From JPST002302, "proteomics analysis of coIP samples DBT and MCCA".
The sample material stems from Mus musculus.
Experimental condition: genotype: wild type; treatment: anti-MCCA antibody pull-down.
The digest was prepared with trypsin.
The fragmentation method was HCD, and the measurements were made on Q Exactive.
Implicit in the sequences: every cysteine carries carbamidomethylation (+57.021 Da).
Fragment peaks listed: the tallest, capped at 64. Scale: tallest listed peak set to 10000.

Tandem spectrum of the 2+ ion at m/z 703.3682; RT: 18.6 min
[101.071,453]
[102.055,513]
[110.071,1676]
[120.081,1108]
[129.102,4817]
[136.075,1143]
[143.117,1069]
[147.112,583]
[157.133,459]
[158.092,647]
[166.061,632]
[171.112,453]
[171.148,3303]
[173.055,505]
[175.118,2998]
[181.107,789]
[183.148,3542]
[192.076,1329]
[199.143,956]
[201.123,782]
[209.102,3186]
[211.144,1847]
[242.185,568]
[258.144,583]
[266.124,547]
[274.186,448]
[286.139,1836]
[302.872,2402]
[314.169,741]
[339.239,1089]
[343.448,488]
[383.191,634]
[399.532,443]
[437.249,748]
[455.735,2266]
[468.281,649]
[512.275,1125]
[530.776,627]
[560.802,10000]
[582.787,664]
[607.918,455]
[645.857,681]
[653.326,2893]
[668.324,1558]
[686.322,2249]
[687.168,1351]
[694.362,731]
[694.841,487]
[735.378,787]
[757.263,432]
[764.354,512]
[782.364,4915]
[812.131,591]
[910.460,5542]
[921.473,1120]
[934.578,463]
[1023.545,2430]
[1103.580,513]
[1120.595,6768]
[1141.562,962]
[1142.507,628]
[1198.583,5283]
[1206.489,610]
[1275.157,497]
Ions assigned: 102.055 = immonium E | 136.075 = immonium Y | 143.117 = internal GL-CO | 158.092 = y1-NH3 | 171.112 = internal GL | 173.055 = b2 | 175.118 = y1 | 183.148 = internal LP-CO | 211.144 = internal LP | 242.185 = internal LK | 258.144 = a3 | 274.186 = y2 | 286.139 = b3 | 339.239 = internal PLK | 383.191 = b4 | 437.249 = y3 | 455.735 = y7++ | 468.281 = internal PLKE | 512.275 = y8++ | 560.802 = y9++ | 645.857 = y11++ | 653.326 = y5 | 694.362 = parent-H2O++ | 764.354 = y6-H2O | 782.364 = y6 | 910.460 = y7 | 1023.545 = y8 | 1120.595 = y9
Possible identities:
  DGLPLKESEYVR 0.99
Modifications: none | Molecular formula: C62H100N16O21 | Monoisotopic mass: 1404.7249 Da | Precursor mass error: -2.2 ppm | Share of listed intensity explained: 57% | From protein: Titin (Ttn, A2ASS6) | Species: Mus musculus | Precursor neutral mass: 1404.722 Da